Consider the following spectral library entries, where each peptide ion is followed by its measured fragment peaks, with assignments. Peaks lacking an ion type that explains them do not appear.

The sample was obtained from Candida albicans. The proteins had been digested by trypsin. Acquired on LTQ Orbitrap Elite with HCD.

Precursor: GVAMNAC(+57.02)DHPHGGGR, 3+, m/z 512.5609
104.054 11 M immonium
110.072 25 H immonium
112.088 2 R-NH3 immonium
129.103 100 a2
133.044 4 C(cam) immonium
157.098 50 b2
158.091 6 y1-NH3
175.091 16 AM-CO internal
175.120 6 y1
186.088 6 NA internal
195.089 2 HG internal
203.086 8 AM internal
225.099 3 DH-CO internal
228.135 22 b3
235.120 10 HP internal
242.127 3 y5++
246.092 6 MN internal
253.094 3 DH internal
276.066 2 C(+57.02)D internal
289.163 5 y3
290.652 6 y6++
317.130 8 AMN internal
346.185 24 y4
359.182 8 y7++
388.168 3 AMNA internal
413.128 3 C(+57.02)DH internal
416.695 3 y8++
461.147 2 NAC(+57.02)D internal
483.245 15 y5
484.164 3 AC(+57.02)DH internal
496.712 9 y9++
532.232 15 y10++
563.276 4 y6-NH3
580.300 70 y6
580.741 8 y11-NH3++
589.253 24 y11++
654.773 10 y12++
690.292 12 y13++
717.358 18 y7
832.391 6 y8
992.417 7 y9
1063.452 3 y10
1177.496 3 y11
Est. probability: 99%

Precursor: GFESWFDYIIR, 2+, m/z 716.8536
102.056 15 E immonium
120.082 100 F immonium
136.077 54 Y immonium
159.092 28 W immonium
175.120 31 y1
177.103 68 a2
199.072 6 ES-H2O internal
199.181 9 II-CO internal
205.099 24 b2
217.083 5 ES internal
227.178 9 II internal
235.109 11 FD-CO internal
246.125 6 SW-CO internal
263.103 6 FD internal
271.178 5 y2-NH3
274.122 7 SW internal
288.204 7 y2
392.183 5 DYI internal
564.355 21 y4
679.383 14 y5
826.450 32 y6
1012.530 14 y7
1099.563 22 y8
1228.592 7 y9
1229.601 8 y9 isotope
Est. probability: 99%

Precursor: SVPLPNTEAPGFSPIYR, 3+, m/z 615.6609
102.056 20 E immonium
120.082 76 F immonium
127.088 9 PG-CO internal
136.076 29 Y immonium
155.082 30 PG internal
159.114 100 a2
175.120 21 y1
183.150 30 PL-CO internal
187.109 26 b2
211.145 17 PL internal
212.104 26 PN internal
274.665 11 y4++
284.162 7 b3
295.142 15 PNT-H2O internal
313.152 18 PNT internal
338.184 6 y2
442.195 18 PNTE internal
468.753 33 y8++
513.232 13 PNTEA internal
523.290 6 PLPNT internal
548.323 41 y4
635.355 31 y5
652.334 10 PLPNTE internal
782.424 19 y6
839.446 45 y7
936.499 74 y8
1007.536 14 y9
Est. probability: 99%